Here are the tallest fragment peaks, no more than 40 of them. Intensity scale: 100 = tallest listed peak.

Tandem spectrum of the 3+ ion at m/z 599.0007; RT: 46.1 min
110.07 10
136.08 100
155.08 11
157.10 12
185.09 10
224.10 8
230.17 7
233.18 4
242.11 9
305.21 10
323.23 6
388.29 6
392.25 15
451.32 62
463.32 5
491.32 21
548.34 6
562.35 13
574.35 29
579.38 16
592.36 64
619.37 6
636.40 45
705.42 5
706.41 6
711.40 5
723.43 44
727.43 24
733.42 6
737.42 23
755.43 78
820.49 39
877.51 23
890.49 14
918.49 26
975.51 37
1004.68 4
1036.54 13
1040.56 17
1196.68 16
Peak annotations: 451.32: y_1 +K[+304.2071], 579.38: y_2 +Q, 636.40: y_3 +G, 723.43: y_4 +S, 820.49: y_5 +P, 877.51: y_6 +G, 392.25: b_1 +[+304.2071]-S, 491.32: b_2 +V, 592.36: b_3 +T, 755.43: b_4 +Y, 918.49: b_5 +Y, 975.51: b_6 +G, 562.35: y_2-17, 619.37: y_3-17, 705.42: y_4-18, 706.41: y_4-17, 574.35: b_3-18, 737.42: b_4-18, 463.32: a_2, 727.43: a_4, 890.49: a_5, 155.08: int GP, 157.10: int PS-28, 185.09: int PS, 224.10: int GPS-18, 242.11: int GPS, 136.08: imm(Y), 305.21: whole tag
Putative peptide: [+304.2071]-SVTYYGPSGQK[+304.2071]
How sure: near certain
Next best: none in contention
Formula: C69[13C]14H129N15[15N]4O24; Monoisotopic mass: 1793.9809 Da; Bonds covered: 10 of 10; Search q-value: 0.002; Protein match: CD166 antigen (Alcam, O35112); Organism: Rattus norvegicus; Residues whose order the peaks leave open: none

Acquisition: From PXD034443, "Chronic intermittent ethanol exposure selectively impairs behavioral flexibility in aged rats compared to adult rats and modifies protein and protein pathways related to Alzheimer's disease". Sample origin: Rattus norvegicus. Sample details: material: hippocampus; time: aged (70 weeks old at start); tmt mix: ethanol gavage and water gavage rats; fraction: 9. For digestion, trypsin was used. The mass spectrometer used for acquisition was Q Exactive HF.